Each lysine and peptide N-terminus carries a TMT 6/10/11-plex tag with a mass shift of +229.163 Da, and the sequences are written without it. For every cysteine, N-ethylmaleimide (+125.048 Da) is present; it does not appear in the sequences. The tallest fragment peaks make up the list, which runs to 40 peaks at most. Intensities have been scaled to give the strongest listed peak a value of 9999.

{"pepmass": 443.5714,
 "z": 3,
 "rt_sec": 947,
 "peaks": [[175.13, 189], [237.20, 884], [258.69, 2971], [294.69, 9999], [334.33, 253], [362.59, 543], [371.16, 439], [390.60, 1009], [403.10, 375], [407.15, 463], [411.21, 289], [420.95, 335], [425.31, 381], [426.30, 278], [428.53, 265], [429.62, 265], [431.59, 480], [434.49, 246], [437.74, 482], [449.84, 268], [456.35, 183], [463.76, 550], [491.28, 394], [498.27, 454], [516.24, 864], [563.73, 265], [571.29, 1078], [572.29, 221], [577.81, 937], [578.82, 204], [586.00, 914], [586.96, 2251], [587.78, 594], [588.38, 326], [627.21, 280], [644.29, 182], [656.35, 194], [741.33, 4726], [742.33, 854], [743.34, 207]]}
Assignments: 294.69 (b3++), 741.33 (y5+), 258.69 (y3++), 571.29 (b3-NH3+), 577.81 (b7++), 237.20 (b2++), 516.24 (y3+), 742.33 (y5+ M+1), 463.76 (b6++), 371.16 (y5++), 403.10 (y2+), 588.38 (b3+), 572.29 (b3-NH3+ M+1), 175.13 (y1+), 644.29 (y4+)
Proposed peptide: SRDPQLCR
Estimated probability: 0.99
Modifications: only the fixed ones
Formula: C52[13C]4H94N17[15N]O17S
Calculated mass: 1327.6870 Da
Share of listed intensity explained: 68%
Backbone bonds with an ion: 6 of 7
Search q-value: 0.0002
Protein match: Nuclear protein localization protein 4 homolog (Nploc4, P60670)
Protein positions: 124-131
Taxon: Mus musculus

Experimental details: The analysed material came from Mus musculus. Enzyme: trypsin. Note that the data were acquired on LTQ Orbitrap Velos with CID fragmentation. Fragment m/z values are accurate only to about 0.5.